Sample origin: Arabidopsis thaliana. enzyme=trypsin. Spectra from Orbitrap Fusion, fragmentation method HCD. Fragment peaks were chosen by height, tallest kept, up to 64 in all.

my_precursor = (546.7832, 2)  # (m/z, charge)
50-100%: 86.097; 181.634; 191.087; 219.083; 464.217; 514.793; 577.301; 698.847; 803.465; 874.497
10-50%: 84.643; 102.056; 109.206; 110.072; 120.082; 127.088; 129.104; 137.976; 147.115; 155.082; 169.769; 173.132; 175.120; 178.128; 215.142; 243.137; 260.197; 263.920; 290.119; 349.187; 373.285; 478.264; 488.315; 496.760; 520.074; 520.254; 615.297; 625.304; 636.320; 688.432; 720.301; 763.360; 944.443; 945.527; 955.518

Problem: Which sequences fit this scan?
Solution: M[Oxidation]AADSLDLLK - 0.99

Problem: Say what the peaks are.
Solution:
ion	m/z
imm L/I	86.097
y1-H2O	129.104
y1	147.115
b2-CH4SO	155.082
a2	191.087
b2	219.083
y2	260.197
b3	290.119
y3	373.285
y4	488.315
prec-CH4SO^2+	514.793
y6	688.432
b7	720.301
y7	803.465
y8	874.497
y9	945.527

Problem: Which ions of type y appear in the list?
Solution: y1, y2, y3, y4, y6, y7, y8 and y9.